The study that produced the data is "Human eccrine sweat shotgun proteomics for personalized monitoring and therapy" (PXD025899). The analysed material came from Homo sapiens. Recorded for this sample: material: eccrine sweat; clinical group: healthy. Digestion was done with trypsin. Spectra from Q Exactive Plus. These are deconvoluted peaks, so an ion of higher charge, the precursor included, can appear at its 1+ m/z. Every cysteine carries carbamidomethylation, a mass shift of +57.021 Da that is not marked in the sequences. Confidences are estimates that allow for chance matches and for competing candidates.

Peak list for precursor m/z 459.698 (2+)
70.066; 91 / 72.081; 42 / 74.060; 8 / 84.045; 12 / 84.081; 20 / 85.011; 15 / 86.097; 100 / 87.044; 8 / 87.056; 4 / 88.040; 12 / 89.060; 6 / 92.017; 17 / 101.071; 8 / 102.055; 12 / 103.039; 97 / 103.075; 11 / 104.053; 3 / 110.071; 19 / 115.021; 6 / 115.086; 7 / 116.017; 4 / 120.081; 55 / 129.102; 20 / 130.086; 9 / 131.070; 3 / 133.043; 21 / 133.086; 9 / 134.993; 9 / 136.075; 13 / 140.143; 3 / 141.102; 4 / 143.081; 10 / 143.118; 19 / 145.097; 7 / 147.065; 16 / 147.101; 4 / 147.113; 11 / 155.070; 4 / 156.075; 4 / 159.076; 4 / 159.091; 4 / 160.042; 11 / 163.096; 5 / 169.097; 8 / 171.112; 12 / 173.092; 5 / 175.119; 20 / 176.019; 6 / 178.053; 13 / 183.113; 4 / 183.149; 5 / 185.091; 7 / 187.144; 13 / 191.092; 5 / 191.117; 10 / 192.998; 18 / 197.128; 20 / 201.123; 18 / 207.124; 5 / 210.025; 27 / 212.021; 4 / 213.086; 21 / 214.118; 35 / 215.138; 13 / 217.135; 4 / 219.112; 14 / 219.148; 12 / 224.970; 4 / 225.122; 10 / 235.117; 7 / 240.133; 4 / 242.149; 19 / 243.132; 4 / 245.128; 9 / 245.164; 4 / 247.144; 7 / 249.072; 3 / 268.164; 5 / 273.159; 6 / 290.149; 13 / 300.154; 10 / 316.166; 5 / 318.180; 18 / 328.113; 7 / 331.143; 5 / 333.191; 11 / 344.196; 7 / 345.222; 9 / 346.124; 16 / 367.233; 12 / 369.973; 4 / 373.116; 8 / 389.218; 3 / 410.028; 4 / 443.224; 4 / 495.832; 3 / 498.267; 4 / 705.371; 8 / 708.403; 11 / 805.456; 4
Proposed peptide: no reliable match
Observed mass: 917.381 Da